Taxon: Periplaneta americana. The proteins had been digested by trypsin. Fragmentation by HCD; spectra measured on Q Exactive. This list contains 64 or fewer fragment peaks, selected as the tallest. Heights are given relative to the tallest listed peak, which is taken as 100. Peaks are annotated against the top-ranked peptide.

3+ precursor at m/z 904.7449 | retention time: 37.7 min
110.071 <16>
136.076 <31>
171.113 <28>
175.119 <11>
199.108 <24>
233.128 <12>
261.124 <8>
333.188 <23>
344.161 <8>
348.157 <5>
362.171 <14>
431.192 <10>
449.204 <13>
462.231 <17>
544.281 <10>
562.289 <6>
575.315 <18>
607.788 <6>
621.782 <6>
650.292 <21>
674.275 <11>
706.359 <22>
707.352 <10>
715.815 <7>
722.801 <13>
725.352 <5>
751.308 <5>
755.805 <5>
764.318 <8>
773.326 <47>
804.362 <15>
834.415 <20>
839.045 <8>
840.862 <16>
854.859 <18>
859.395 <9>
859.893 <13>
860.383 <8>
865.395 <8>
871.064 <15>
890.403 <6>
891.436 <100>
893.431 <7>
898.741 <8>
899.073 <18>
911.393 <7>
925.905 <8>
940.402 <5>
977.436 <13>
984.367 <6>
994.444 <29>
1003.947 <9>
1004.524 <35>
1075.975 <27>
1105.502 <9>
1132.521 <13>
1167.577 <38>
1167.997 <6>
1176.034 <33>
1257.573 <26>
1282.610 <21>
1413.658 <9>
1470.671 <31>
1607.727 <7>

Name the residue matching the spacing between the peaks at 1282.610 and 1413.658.
Measured gap 131.048 versus residue mass 131.040: a match to methionine (M).

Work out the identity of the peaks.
[(175.119, "y1"), (333.188, "y3"), (462.231, "y4"), (575.315, "y5"), (706.359, "y6"), (834.415, "y7"), (891.436, "y8"), (1004.524, "y9"), (1167.577, "y10"), (1282.610, "y11"), (1413.658, "y12"), (1470.671, "y13"), (1607.727, "y14"), (804.362, "y14(2+)"), (925.905, "y16(2+)"), (994.444, "y17(2+)"), (1075.975, "y18(2+)"), (1132.521, "y19(2+)"), (1176.034, "y20(2+)"), (1257.573, "y21(2+)"), (871.064, "y22(3+)"), (199.108, "b2"), (362.171, "b3"), (449.204, "b4"), (562.289, "b5"), (725.352, "b6"), (977.436, "b8"), (1105.502, "b9"), (621.782, "b10(2+)"), (650.292, "b11(2+)"), (715.815, "b12(2+)"), (773.326, "b13(2+)"), (854.859, "b14(2+)"), (911.393, "b15(2+)"), (1003.947, "b17(2+)"), (859.395, "y15-H2O(2+)"), (859.893, "y15-NH3(2+)"), (344.161, "b3-H2O"), (431.192, "b4-H2O"), (544.281, "b5-H2O"), (764.318, "b13-H2O(2+)"), (171.113, "a2"), (898.741, "p-H2O(3+)"), (899.073, "p-NH3(3+)"), (233.128, "int(PY-CO)"), (261.124, "int(PY)"), (348.157, "int(PYS)"), (110.071, "imm H"), (136.076, "imm Y")]

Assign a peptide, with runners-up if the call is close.
TPYSLYHDQHGMDYLGQMIEGTR, confident, 99%